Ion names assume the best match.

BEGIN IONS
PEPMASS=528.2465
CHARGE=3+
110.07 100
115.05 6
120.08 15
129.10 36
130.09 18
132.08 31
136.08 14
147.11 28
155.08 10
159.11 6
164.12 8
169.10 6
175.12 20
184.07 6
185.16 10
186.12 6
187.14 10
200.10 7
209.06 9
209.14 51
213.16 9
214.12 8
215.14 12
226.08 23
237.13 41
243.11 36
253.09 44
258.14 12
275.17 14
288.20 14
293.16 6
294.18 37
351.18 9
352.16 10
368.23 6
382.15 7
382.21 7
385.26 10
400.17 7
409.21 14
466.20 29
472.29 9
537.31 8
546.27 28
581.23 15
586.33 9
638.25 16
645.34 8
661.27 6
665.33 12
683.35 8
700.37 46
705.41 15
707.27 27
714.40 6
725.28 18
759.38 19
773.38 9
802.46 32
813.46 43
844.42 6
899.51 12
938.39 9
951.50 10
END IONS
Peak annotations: immonium H at 110.07 | a2 at 209.14 | internal-HD at 253.09 | b2 at 237.13 | y2 at 294.18 | y1-H2O at 129.10 | b4 at 466.20 | y4 at 546.27 | y1 at 147.11 | b7-H2O at 707.27 | y6 at 759.38 | b7 at 725.28 | y1-NH3 at 130.09 | b6 at 638.25 | b5 at 581.23 | immonium F at 120.08 | y3 at 409.21 | internal-VHD at 352.16 | b9 at 938.39 | b3 at 351.18 | y5 at 645.34 | internal-VN at 214.12 | internal-VN-CO at 186.12
Peptide: HVNDDGSVNVHDFK 99%
PTMs: none
Precursor mass error: +0.3 ppm
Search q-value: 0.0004
Measured neutral mass: 1581.718 Da

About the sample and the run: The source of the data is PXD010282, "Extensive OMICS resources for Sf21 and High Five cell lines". The study covers Spodoptera frugiperda and Trichoplusia ni. Sample details: strain: Sf21; material: cells; extract: tryptic peptides, high pH reversed-phase prefractionated; method: MaxQuant Andromeda peak list, HCD FTMS. Cleaved with trypsin. Fragment m/z values are singly charged equivalents where a charge could be assigned, and as recorded otherwise.